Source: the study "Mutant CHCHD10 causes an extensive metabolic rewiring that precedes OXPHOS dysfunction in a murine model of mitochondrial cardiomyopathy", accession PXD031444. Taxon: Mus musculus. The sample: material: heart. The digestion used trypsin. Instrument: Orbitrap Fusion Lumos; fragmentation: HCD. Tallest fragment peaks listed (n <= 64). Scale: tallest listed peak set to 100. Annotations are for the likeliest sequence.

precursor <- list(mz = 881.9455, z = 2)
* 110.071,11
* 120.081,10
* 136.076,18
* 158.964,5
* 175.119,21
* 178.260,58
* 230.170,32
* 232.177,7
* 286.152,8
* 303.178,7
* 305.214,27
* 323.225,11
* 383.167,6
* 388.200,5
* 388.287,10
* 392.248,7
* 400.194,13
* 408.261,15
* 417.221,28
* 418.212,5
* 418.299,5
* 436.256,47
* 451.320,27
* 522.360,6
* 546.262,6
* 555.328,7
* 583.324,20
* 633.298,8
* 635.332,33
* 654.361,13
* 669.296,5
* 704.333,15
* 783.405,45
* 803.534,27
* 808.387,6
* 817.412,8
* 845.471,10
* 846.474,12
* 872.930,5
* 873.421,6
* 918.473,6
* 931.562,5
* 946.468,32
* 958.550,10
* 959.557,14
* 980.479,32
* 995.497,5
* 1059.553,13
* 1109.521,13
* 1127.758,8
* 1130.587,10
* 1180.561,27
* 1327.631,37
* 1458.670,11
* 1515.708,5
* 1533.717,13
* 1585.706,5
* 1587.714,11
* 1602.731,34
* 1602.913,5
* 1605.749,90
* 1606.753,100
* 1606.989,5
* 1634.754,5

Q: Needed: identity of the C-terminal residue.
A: Arginine, written R.

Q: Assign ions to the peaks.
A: 120.081 imm F, 136.076 imm Y, 175.119 y1, 286.152 y2-NH3, 303.178 y2, 305.214 intact tag, 400.194 y3-NH3, 408.261 a1, 417.221 y3, 436.256 b1, 546.262 y4, 555.328 a2, 583.324 b2, 633.298 y5, 654.361 b3, 704.333 y6, 783.405 b4, 817.412 y7, 872.930 precursor-H2O^2, 918.473 a5, 946.468 b5, 980.479 y8, 1059.553 b6, 1109.521 y9, 1130.587 b7, 1180.561 y10, 1327.631 y11

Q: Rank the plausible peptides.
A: [TMTpro]-MFAEYLASENQR - high
Further peaks fit a co-eluting peptide: [TMTpro]-SQDPIIPALAK[TMTpro] [z=2] - 451.320 y1, 522.360 y2, 635.332 b3, 803.534 y5, 845.471 b5, 958.550 b6